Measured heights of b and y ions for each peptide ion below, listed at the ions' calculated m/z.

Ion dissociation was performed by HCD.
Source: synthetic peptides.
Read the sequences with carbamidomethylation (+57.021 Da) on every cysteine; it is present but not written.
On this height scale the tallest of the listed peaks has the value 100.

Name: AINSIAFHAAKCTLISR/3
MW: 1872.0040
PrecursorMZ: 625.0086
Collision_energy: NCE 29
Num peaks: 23
175.119 5 y1
185.128 19 b2
262.151 4 y2
299.171 5 b3
375.235 2 y3
386.203 5 b4
439.250 1 y7²⁺
488.319 2 y4
578.816 10 y10²⁺
589.367 3 y5
642.830 1 b12²⁺
652.351 10 y11²⁺
687.869 43 y12²⁺
744.411 21 y13²⁺
749.397 7 y6
787.927 35 y14²⁺
844.949 100 y15²⁺
877.492 5 y7
901.491 3 y16²⁺
948.530 7 y8
1019.567 8 y9
1156.625 5 y10
1374.731 2 y12

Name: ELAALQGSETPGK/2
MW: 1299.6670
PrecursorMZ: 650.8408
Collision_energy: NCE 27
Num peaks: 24
147.113 3 y1
204.134 6 y2
243.134 36 b2
301.187 79 y3
314.171 33 b3
385.208 36 b4
402.235 15 y4
458.740 13 y9²⁺
494.259 5 y10²⁺
498.292 19 b5
529.777 11 y11²⁺
531.277 6 y5
586.320 3 y12²⁺
618.309 12 y6
626.351 8 b6
675.331 100 y7
683.372 2 b7
770.404 1 b8
803.389 85 y8
899.447 4 b9
916.473 66 y9
987.511 44 y10
1000.495 7 b10
1058.548 47 y11

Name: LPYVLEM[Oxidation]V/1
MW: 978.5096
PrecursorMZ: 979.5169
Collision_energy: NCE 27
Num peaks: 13
118.086 1 y1
211.144 12 b2
265.122 24 y2
374.207 44 b3
394.164 12 y3
473.276 100 b4
507.248 25 y4
586.360 49 b5
606.317 17 y5
715.403 60 b6
769.380 4 y6
862.438 27 b7
866.433 21 y7

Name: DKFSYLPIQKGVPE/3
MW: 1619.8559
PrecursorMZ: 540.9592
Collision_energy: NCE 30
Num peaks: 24
148.060 6 y1
244.129 6 b2
245.113 100 y2
344.182 1 y3
377.692 2 b6²⁺
391.198 5 b3
401.203 1 y4
426.219 3 b7²⁺
434.250 47 y8²⁺
478.230 5 b4
490.792 1 y9²⁺
529.298 8 y5
639.348 11 b11²⁺
641.293 45 b5
657.357 17 y6
688.882 7 b12²⁺
689.374 5 y12²⁺
754.377 33 b6
770.441 7 y7
851.430 2 b7
867.493 27 y8
964.514 2 b8
1092.572 1 b9
1277.689 1 b11

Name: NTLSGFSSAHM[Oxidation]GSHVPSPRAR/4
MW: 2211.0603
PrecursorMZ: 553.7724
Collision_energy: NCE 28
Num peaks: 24
216.098 21 b2
329.182 5 b3
342.201 6 y6²⁺
391.735 1 y7²⁺
416.214 2 b4
449.895 2 y12³⁺
473.574 1 y13³⁺
502.585 3 y14³⁺
531.595 9 y15³⁺
580.618 10 y16³⁺
599.625 38 y17³⁺
605.809 5 y11²⁺
628.636 100 y18³⁺
666.331 57 y19³⁺
674.339 7 y12²⁺
679.990 1 b20³⁺
683.395 6 y6
700.013 3 y20³⁺
707.336 2 b7
709.857 4 y13²⁺
753.373 5 y14²⁺
796.889 7 y15²⁺
898.934 3 y17²⁺
942.450 3 y18²⁺

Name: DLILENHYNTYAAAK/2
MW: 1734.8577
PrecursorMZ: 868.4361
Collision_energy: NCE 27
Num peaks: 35
147.113 30 y1
218.150 49 y2
229.118 61 b2
289.187 31 y3
342.202 81 b3
360.224 29 y4
455.286 22 b4
519.754 7 y9²⁺
523.287 10 y5
576.775 24 y10²⁺
584.329 14 b5
607.296 15 b10²⁺
624.335 9 y6
641.297 21 y11²⁺
688.828 12 b11²⁺
697.839 100 y12²⁺
724.346 15 b12²⁺
738.378 23 y7
754.381 60 y13²⁺
759.865 7 b13²⁺
810.923 29 y14²⁺
835.431 18 b7
901.441 43 y8
998.494 13 b8
1038.500 41 y9
1112.537 14 b9
1152.543 50 y10
1213.585 21 b10
1281.586 55 y11
1376.648 16 b11
1394.670 40 y12
1447.685 27 b12
1507.754 7 y13
1518.722 27 b13
1589.759 20 b14

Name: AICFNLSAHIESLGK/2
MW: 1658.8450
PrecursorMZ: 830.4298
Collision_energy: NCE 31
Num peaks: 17
147.113 46 y1
185.128 42 b2
204.134 42 y2
345.159 78 b3
404.250 32 y4
533.293 22 y5
606.270 20 b5
646.377 27 y6
738.369 67 y13²⁺
783.436 35 y7
854.473 20 y8
877.424 22 b8
941.505 100 y9
1054.589 44 y10
1168.632 60 y11
1315.700 33 y12
1475.731 24 y13

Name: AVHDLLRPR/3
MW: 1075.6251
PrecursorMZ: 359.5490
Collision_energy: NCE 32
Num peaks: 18
136.589 2 y2²⁺
171.113 4 b2
175.119 100 y1
214.640 1 y3²⁺
271.182 4 y4²⁺
272.172 29 y2
308.172 2 b3
327.724 59 y5²⁺
385.238 65 y6²⁺
403.238 2 b7²⁺
423.199 3 b4
428.273 3 y3
453.767 88 y7²⁺
503.301 8 y8²⁺
536.283 2 b5
541.357 7 y4
654.441 11 y5
769.468 11 y6

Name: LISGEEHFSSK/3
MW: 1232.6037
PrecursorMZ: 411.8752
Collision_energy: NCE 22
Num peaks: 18
147.113 1 y1
227.175 7 b2
234.145 1 y2
303.156 1 y5²⁺
314.207 1 b3
321.177 1 y3
367.677 1 y6²⁺
432.198 1 y7²⁺
460.709 6 y8²⁺
468.245 2 y4
504.225 100 y9²⁺
544.256 1 b10²⁺
560.767 12 y10²⁺
605.304 2 y5
734.347 2 y6
863.389 1 y7
920.411 1 y8
1007.443 1 y9

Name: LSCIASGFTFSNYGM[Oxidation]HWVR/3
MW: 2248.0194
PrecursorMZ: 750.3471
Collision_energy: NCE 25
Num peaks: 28
175.119 4 y1
201.123 7 b2
274.187 2 y2
361.154 20 b3
460.267 3 y3
474.238 5 b4
539.748 1 y8²⁺
545.275 3 b5
583.264 3 y9²⁺
597.326 2 y4
632.307 1 b6
656.798 4 y10²⁺
707.322 8 y11²⁺
744.361 8 y5
780.856 5 y12²⁺
801.382 6 y6
809.367 26 y13²⁺
836.397 1 b8
852.883 52 y14²⁺
888.402 100 y15²⁺
944.944 33 y16²⁺
964.446 3 y7
1024.959 22 y17²⁺
1068.475 12 y18²⁺
1078.489 3 y8
1165.521 6 y9
1312.589 3 y10
1413.637 2 y11

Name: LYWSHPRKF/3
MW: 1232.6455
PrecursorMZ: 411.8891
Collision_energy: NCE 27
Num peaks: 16
166.086 3 y1
274.171 2 y4²⁺
277.155 7 b2
294.181 2 y2
342.701 28 y5²⁺
344.166 1 b5²⁺
386.217 22 y6²⁺
450.282 2 y3
463.234 1 b3
470.743 26 b7²⁺
479.256 100 y7²⁺
547.335 58 y4
560.788 99 y8²⁺
684.394 15 y5
771.426 32 y6
957.505 2 y7

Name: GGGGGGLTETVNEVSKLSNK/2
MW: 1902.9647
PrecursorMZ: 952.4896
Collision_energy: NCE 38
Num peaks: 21
115.050 11 b2
147.113 22 y1
172.072 17 b3
229.093 27 b4
261.156 35 y2
286.115 23 b5
343.136 22 b6
348.188 90 y3
456.220 16 b7
461.272 66 y4
557.268 12 b8
589.367 47 y5
676.399 100 y6
686.310 4 b9
775.467 40 y7
904.510 20 y8
1018.553 53 y9
1117.621 27 y10
1218.669 39 y11
1347.711 26 y12
1448.759 30 y13

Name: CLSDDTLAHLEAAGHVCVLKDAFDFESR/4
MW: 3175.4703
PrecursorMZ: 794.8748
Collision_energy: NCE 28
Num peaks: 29
175.119 15 y1
262.151 16 y2
274.122 39 b2
361.154 14 b3
538.262 21 y4
557.762 4 y9²⁺
653.289 8 y5
743.853 9 y12²⁺
767.708 8 y20³⁺
791.387 26 y21³⁺
793.388 17 y13²⁺
800.357 7 y6
829.081 5 y22³⁺
862.764 6 y23³⁺
871.394 16 y7
890.428 10 y15²⁺
901.106 16 y24³⁺
925.946 10 y16²⁺
939.448 21 y25³⁺
961.465 13 y17²⁺
968.459 100 y26³⁺
986.421 25 y8
1025.986 19 y18²⁺
1082.528 17 y19²⁺
1114.516 15 y9
1151.058 16 y20²⁺
1186.576 10 y21²⁺
1227.600 18 y10
1486.699 6 y12